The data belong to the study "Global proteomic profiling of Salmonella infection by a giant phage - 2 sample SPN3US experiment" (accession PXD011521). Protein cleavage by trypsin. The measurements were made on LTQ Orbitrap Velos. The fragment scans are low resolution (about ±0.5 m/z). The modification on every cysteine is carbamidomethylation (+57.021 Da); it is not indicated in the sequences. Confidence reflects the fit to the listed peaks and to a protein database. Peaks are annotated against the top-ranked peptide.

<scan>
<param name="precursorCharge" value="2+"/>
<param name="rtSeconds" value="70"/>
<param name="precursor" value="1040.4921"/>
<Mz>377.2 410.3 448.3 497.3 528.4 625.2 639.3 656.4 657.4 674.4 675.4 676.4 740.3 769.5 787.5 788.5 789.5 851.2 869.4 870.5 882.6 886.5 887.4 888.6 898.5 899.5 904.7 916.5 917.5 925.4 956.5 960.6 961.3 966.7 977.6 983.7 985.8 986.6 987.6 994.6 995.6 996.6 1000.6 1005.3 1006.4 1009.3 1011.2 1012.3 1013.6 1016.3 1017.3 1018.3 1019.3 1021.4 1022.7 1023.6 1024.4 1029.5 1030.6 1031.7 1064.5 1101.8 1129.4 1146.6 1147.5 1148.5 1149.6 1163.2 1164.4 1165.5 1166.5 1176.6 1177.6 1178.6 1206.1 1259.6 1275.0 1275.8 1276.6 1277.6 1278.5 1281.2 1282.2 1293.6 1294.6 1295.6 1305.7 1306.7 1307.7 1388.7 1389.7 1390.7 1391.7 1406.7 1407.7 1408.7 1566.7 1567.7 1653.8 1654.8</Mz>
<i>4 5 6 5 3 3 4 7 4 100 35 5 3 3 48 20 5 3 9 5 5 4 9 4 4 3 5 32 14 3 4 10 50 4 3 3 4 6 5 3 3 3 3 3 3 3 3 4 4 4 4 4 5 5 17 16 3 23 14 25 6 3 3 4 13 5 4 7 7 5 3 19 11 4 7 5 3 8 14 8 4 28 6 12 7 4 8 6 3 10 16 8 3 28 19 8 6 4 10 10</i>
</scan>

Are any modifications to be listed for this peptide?
Negative.

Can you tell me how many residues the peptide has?
Length: 18 residues.

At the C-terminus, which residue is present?
K, that is, lysine.

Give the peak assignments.
- y3, 377.2
- b4-17, 410.3
- y4, 448.3
- b5-17, 497.3
- y6, 674.4
- y6 isotope, 675.4
- y7-18, 769.5
- y7, 787.5
- y7 isotope, 788.5
- b8-18, 886.5
- b8-17, 887.4
- b8-17 isotope, 888.6
- y8-18, 898.5
- y8, 916.5
- y8 isotope, 917.5
- y9, 1029.5
- y9 isotope, 1030.6
- precursor-18^2+, 1031.7
- b10-18, 1146.6
- b10-17, 1147.5
- b10-17 isotope, 1148.5
- y10, 1176.6
- y10 isotope, 1177.6
- b11-17, 1276.6
- b11-17 isotope, 1277.6
- b11, 1293.6
- b11 isotope, 1294.6
- y11, 1305.7
- y11 isotope, 1306.7
- b12-18, 1388.7
- b12-17 or y12-17, 1389.7
- y12 or b12, 1406.7
- y13, 1566.7
- y13 isotope, 1567.7
- y14, 1653.8
- y14 isotope, 1654.8

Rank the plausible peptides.
QGLQSCTEFLELPEATEK
Confidence in the match: 99%

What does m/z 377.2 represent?
The ion y3 gives the peak at m/z 377.2; it corresponds to the last 3 residues (TEK), charge 1+.

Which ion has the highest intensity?
The ion y6 accounts for m/z 674.4: the last 6 residues (PEATEK), charge 1+.

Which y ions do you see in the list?
y3, y4, y6, y7, y8, y9, y10, y11, y13 and y14.